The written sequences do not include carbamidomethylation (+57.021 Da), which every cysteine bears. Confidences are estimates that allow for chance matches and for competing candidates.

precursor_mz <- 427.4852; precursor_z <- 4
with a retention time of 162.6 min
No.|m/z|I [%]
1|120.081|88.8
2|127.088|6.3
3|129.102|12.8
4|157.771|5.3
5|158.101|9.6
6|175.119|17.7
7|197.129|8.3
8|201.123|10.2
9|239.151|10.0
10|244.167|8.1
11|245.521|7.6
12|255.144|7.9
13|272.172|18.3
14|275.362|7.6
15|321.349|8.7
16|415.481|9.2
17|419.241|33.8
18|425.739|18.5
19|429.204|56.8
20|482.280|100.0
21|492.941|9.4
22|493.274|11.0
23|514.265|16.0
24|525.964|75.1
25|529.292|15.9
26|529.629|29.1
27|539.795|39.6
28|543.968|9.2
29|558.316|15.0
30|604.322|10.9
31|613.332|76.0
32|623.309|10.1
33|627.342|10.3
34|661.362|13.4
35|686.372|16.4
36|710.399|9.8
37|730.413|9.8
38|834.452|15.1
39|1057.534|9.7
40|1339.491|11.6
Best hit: MVRLEDLFQRFPR
Confidence in the match: 0.99
Elemental formula: C77H123N23O19S; Calculated mass: 1705.9086 Da; Matched intensity: 58%; Protein match: Lysophospholipase D GDPD3 (GDPD3, Q7L5L3); Protein positions: 132-144
Assigned peaks:
| m/z | ion |
|---|---|
| 175.119 | y1+ |
| 272.172 | y2+ |
| 419.241 | y3+ |
| 425.739 | y6++ |
| 482.280 | y7++ |
| 539.795 | y8++ |
| 604.322 | y9++ |
| 492.941 | y11+++ |
| 525.964 | y12+++ |
| 255.144 | y2-NH3+ |
| 558.316 | y4-NH3+ |
| 686.372 | y5-NH3+ |
| 514.265 | int RLED |
| 529.292 | int QRFP |
| 120.081 | imm(F) |
| 493.274 | y11+++ isotope |

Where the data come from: The origin of the sample is Homo sapiens. Sample conditions: material: colon mucosa biopsy (sigmoid); clinical group: ulcerative colitis (non-inflamed tissue); method: nanoLC C18, Q Exactive Plus, positive DDA, label-free. The peptides come from proteins digested with trypsin. Fragmentation used: HCD.